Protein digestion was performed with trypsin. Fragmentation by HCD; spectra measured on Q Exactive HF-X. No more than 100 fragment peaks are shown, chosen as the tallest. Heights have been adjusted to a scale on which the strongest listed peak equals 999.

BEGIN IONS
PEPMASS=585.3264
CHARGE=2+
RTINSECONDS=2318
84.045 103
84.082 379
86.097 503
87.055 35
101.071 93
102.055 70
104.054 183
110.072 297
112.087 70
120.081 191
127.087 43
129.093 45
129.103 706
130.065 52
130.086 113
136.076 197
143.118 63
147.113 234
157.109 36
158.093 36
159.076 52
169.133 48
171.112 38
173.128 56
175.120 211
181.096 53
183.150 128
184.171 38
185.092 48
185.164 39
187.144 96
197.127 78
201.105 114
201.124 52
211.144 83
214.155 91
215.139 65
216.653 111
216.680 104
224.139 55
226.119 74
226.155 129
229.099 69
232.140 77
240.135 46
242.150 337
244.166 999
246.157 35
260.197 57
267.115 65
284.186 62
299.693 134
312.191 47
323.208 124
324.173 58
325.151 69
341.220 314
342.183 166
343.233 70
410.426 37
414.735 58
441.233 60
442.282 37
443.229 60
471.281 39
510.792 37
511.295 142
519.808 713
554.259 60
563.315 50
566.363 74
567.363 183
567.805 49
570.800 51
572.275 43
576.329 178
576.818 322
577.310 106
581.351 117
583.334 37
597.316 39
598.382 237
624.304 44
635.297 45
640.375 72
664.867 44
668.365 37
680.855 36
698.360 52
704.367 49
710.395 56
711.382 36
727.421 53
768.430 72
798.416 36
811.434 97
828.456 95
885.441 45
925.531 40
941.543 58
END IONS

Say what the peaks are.
175.120 y1 +R | 232.140 y2 +G | 598.382 y5 +PLR | 299.693 y5^2+ | 727.421 y6 +E | 828.456 y7 +T | 414.735 y7^2+ | 941.543 y8 +L | 471.281 y8^2+ | 519.808 y9^2+ +P | 229.099 b2 +MP | 342.183 b3 +L | 443.229 b4 +T | 572.275 b5 +E | 157.109 y1-H2O | 158.093 y1-NH3 | 581.351 y5-NH3 | 710.395 y6-NH3 | 811.434 y7-NH3 | 510.792 y9-H2O^2+ | 511.295 y9-NH3^2+ | 324.173 b3-H2O | 554.259 b5-H2O | 201.105 a2 | 576.329 parent-H2O^2+ | 576.818 parent-NH3^2+ | 312.191 int PLT | 441.233 int PLTE | 84.045 Imm-E-H2O | 86.097 Imm-L/I | 102.055 Imm-E | 104.054 Imm-M | 112.087 Imm-R-NH3

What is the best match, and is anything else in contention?
MPLTEPLRGR (99%)

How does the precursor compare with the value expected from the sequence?
The m/z calculates to 585.3266, so the error is -0.4 ppm.

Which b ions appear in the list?
b2, b3, b4 and b5.